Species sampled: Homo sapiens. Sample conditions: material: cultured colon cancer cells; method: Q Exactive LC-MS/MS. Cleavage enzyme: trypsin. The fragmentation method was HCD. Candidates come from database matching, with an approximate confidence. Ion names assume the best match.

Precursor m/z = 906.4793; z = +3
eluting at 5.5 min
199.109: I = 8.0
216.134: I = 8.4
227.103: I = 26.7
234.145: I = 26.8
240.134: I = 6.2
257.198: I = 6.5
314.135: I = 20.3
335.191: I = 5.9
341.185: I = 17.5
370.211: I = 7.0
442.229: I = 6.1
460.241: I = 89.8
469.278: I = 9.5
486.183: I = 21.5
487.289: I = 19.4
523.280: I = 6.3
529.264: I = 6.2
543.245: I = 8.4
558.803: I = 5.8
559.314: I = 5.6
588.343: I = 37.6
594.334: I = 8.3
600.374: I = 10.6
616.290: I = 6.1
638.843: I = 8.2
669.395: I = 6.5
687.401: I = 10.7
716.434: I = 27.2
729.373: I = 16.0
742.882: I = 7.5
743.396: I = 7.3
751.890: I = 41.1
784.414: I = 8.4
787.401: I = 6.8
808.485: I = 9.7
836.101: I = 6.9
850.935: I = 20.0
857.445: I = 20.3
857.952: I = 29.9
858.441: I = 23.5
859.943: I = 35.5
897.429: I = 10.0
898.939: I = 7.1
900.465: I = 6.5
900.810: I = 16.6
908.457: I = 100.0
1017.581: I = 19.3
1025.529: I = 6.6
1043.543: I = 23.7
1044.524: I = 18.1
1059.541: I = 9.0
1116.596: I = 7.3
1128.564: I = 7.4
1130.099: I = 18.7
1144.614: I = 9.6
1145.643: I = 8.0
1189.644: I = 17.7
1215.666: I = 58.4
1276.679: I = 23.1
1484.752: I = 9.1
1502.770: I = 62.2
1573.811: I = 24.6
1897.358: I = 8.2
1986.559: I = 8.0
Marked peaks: 460.241 is y(4), 1502.770 is y(14), 1215.666 is b(12), 751.890 is y(14)++, 588.343 is y(5), 716.434 is y(6), 234.145 is y(2), 227.103 is PE internal, 1573.811 is y(15), 1276.679 is y(12), 486.183 is PESGD internal, 314.135 is PES internal, 850.935 is b(17)++, 487.289 is b(5), 1189.644 is y(11), 900.810 is parent-NH3+++, 687.401 is b(7), 600.374 is b(6), 1144.614 is b(11), 469.278 is b(5)-H2O, 1484.752 is y(14)-H2O, 1059.541 is y(20)++, 216.134 is y(2)-H2O, 784.414 is b(16)-H2O++, 638.843 is y(12)++, 199.109 is PE-CO internal, 742.882 is y(14)-H2O++, 370.211 is b(4)-H2O, 787.401 is y(15)++, 669.395 is b(7)-H2O, 900.465 is parent-H2O+++, 257.198 is KK internal, 523.280 is b(10)++, 442.229 is y(4)-H2O
First choice: KTASVLSKDDVAPESGDTTVKKPESK 99%
Modifications: none | Elemental formula: C115H197N31O44 | Theoretical neutral mass: 2716.4131 Da | Mass error: +1.1 ppm | Explained intensity: 59% | Protein's organism: Homo sapiens | Measured neutral mass: 2716.416 Da | Order not shown by the fragments: K1-V5, K8-D10, P13-E14, G16-D17, T18-V20, P23-E24, S25-K26